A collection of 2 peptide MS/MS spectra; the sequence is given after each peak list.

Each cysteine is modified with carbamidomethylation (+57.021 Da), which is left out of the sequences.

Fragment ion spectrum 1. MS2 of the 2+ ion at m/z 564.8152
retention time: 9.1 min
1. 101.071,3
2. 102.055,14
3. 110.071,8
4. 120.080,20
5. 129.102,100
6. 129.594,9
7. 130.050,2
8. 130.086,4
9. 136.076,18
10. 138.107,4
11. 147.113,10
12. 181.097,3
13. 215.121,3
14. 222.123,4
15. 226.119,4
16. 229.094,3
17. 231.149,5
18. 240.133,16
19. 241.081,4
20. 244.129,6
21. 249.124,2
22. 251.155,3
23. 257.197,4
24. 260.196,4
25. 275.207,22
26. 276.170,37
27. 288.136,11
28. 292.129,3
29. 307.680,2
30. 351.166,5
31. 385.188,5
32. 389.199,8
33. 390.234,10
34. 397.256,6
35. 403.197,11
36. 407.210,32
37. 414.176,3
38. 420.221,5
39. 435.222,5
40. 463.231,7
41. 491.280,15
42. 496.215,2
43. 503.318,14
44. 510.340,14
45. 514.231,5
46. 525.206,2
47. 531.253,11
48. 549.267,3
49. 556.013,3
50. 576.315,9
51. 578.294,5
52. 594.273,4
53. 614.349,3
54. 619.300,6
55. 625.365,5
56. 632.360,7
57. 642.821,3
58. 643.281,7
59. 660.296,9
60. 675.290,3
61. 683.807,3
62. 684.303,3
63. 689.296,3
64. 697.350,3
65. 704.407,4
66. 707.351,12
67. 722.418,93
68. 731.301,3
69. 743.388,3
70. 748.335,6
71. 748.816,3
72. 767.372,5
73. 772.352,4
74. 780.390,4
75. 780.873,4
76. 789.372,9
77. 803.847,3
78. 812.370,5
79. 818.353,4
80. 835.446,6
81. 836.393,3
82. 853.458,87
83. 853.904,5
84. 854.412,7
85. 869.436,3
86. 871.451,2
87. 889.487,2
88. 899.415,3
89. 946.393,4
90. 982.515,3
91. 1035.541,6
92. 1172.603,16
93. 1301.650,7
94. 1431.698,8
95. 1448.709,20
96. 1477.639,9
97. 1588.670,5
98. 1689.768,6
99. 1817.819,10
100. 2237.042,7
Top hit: FKMPDLHLK (high)
Observed mass: 1127.616 Da
Annotation: {"imm. H": 110.071, "imm. F": 120.080, "y1-H2O": 129.102, "y1-NH3": 130.086, "y1": 147.113, "y2": 260.196, "b2": 276.170, "b3-H2O": 389.199, "y3": 397.256, "b3": 407.210, "b7^2": 435.222, "PDLH internal": 463.231, "y8^2": 491.280, "y4": 510.340, "PDLHL internal": 576.315, "y5": 625.365, "y6-H2O": 704.407, "y6": 722.418, "y7-H2O": 835.446, "y7": 853.458, "b7": 869.436, "b8": 982.515}
Probable co-eluting peptide: EKYQEEFEHFQQELDKK [z=4] - y2 275.207, y3 390.234, y4 503.318, b4 549.267, y5 632.360, y8 1035.541, y9 1172.603, y10 1301.650, y11 1448.709

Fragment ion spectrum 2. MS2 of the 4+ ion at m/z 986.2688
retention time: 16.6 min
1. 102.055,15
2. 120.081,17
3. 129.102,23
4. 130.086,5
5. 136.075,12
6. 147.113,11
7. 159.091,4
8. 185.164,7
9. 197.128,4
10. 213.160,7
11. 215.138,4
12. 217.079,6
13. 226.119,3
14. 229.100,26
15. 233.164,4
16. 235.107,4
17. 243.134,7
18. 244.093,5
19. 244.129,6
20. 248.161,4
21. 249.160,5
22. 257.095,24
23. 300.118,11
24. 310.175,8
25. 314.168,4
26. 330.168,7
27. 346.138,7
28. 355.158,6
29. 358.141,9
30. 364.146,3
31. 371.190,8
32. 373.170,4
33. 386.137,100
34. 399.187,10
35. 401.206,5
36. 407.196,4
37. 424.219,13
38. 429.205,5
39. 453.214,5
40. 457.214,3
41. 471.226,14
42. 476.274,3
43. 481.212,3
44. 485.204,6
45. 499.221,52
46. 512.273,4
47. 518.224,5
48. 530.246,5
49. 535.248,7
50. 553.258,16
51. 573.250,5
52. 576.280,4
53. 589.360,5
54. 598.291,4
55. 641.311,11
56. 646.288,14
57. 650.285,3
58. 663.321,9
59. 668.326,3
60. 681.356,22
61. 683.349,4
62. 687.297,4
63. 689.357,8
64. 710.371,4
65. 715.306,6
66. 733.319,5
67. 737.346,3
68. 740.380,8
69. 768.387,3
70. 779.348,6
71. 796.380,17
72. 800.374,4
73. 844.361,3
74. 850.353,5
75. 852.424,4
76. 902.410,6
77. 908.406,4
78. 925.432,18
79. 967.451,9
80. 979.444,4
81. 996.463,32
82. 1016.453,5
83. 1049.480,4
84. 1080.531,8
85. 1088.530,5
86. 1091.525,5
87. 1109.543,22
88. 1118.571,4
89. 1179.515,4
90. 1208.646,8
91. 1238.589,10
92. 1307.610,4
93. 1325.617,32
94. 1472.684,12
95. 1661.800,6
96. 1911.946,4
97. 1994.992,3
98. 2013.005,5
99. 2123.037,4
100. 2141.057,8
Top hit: GFKDQIYDIFQKLNSNTQVVLLSATMPSDVLEVTK (fairly high)
Observed mass: 3941.046 Da
Annotation: {"imm. E": 102.055, "imm. F": 120.081, "y1-H2O": 129.102, "y1-NH3": 130.086, "imm. Y": 136.075, "y1": 147.113, "y2": 248.161, "y4": 476.274, "b5": 576.280, "y5": 589.360, "b6": 689.357, "b7": 852.424, "b8": 967.451, "b9": 1080.531, "y10": 1118.571, "b16": 1911.946, "b17-H2O": 1994.992, "b17": 2013.005, "b18-H2O": 2123.037, "b18": 2141.057}

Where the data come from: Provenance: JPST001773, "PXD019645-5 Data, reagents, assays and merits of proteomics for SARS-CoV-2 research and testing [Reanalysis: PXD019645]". The protease here was trypsin. The measurements were made on Orbitrap Fusion Lumos.